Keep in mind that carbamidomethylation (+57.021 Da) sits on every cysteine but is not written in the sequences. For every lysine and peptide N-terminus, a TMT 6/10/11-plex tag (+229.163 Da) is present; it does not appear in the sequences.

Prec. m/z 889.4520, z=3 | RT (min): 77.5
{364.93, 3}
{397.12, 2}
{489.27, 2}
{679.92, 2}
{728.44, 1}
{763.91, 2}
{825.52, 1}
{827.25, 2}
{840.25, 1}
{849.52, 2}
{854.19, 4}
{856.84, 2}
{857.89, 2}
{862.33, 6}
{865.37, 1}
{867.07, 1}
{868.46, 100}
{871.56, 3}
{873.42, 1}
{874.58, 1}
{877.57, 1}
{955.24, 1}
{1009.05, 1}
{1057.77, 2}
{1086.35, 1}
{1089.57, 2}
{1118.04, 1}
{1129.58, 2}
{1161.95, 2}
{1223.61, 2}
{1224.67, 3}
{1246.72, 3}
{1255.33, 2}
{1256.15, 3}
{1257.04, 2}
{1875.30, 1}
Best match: DSGPPPSTVSEAEFEDIM(ox)KR (probable)
PTMs: oxidation on M18
Chemical formula: C109[13C]8H186N26[15N]2O40S
Theoretical neutral mass: 2665.3311 Da
Error: +1.2 ppm
Explained intensity: 8%
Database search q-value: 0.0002
Measured neutral mass: 2665.334 Da
Annotation: 1089.57 = y17^2; 1161.95 = y19^2 +SG; 489.27 = b3 +DSG; 1246.72 = b19^2; 849.52 = b7-H2O; 871.56 = b15-H2O^2

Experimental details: The sample was sourced from Homo sapiens. The protease used was trypsin. The instrument was Orbitrap Fusion, and the fragmentation method was CID. Fragments were measured at unit resolution, so match them within 0.5 m/z.